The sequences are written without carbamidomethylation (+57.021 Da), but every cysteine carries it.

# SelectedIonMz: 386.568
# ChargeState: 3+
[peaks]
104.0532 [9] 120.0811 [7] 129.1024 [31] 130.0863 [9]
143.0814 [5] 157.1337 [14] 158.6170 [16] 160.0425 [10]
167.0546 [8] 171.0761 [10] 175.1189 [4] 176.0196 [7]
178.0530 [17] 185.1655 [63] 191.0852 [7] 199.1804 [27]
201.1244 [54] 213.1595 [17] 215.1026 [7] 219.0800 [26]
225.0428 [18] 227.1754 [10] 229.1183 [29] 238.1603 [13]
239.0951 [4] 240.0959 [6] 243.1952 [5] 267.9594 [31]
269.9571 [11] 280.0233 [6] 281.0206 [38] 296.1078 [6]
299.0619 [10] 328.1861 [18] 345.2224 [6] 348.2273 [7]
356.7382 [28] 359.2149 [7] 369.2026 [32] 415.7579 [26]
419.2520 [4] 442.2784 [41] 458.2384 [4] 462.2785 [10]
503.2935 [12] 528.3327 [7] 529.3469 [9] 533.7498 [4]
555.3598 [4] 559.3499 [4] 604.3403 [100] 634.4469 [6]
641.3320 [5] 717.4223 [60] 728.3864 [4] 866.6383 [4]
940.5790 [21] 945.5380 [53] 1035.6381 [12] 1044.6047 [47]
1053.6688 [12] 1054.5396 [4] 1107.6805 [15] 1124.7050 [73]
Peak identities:
- 503.2935: y4
- 604.3403: y5 +T
- 717.4223: y6 +L
- 359.2149: y6++
- 415.7579: y7++ +L
- 945.5380: y8 +D
- 1044.6047: y9 +V
- 213.1595: b2 +IV
- 328.1861: b3 +D
- 129.1024: y1-H2O
- 130.0863: y1-NH3
- 201.1244: y2-NH3
- 185.1655: a2
- 458.2384: internal TERA
Proposed peptide: IVDLLTERAK, 99%
Monoisotopic mass: 1156.6816 Da
Backbone bonds with an ion: 6 of 9
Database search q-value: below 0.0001
Protein: Adenylosuccinate synthetase (purA, P0A7D6)
Protein positions: 20-29
Measured neutral mass: 1156.682 Da

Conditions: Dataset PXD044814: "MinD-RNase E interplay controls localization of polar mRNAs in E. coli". The specimen is from Escherichia coli. The sample: strain: chi1488 (minicell-producing); material: minicells (cell poles); extract: anti-GFP pull-down of MS2-GFP-bound RNA, on-bead tryptic digest. Digested with trypsin. The instrument was Q Exactive Plus. Note that fragments of known charge are reported as if singly charged.